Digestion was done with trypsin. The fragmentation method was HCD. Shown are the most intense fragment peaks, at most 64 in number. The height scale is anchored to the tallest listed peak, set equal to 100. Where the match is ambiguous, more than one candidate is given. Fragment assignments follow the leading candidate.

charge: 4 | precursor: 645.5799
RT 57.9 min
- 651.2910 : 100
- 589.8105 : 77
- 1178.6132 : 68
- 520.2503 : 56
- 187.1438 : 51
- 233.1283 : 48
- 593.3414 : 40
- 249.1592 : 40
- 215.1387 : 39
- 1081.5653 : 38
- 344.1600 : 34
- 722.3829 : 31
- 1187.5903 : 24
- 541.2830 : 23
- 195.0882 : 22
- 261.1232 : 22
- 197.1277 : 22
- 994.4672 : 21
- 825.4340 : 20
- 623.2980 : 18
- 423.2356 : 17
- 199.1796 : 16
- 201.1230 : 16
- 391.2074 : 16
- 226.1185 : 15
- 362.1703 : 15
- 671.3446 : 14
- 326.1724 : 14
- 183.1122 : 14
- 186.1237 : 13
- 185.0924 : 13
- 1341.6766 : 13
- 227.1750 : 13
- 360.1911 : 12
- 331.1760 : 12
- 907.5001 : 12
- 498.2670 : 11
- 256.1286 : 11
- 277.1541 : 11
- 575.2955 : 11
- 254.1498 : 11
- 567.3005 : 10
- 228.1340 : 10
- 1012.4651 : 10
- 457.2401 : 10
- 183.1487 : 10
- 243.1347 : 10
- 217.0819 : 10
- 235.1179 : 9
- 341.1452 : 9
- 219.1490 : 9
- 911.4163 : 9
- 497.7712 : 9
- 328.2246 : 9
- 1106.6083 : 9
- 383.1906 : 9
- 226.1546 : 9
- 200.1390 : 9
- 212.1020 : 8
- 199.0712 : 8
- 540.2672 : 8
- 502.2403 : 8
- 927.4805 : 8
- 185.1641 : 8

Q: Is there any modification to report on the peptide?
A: Yes, the peptide carries carbamidomethylation on K16.

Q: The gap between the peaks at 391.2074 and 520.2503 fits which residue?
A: Subtraction gives 129.0429, which matches the residue mass of glutamate (E) (129.0426).

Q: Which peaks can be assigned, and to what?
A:
mz,ion
423.2356,y3 +TFR
593.3414,y5 +GL
722.3829,y6 +E
907.5001,y7 +K[Carbamidomethyl]
497.7712,y8++ +S
1081.5653,y9 +S
541.2830,y9++
1178.6132,y10 +P
589.8105,y10++
1341.6766,y11 +Y
671.3446,y11++
195.0882,b2 +HG
391.2074,b4 +PV
520.2503,b5 +E
651.2910,b6 +M
911.4163,b8 +PY
1012.4651,b9 +T
502.2403,b5-H2O
623.2980,a6
185.0924,internal PS
187.1438,internal TL-CO
197.1277,internal PV
199.1796,internal LL-CO
215.1387,internal TL
227.1750,internal LL
233.1283,internal PY-CO
249.1592,internal LY-CO
254.1498,internal GPV
261.1232,internal PY
277.1541,internal LY
326.1724,internal PVE
328.2246,internal TLL
344.1600,internal PYT-H2O
360.1911,internal SSK[Carbamidomethyl]
362.1703,internal PYT
383.1906,internal GPVE
457.2401,internal PSSK[Carbamidomethyl]

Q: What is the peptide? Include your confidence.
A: HGPVEMPYTLLYPSSK[Carbamidomethyl]EGLTFR (confidence 90%)

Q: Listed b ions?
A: b2, b4, b5, b6, b8 and b9.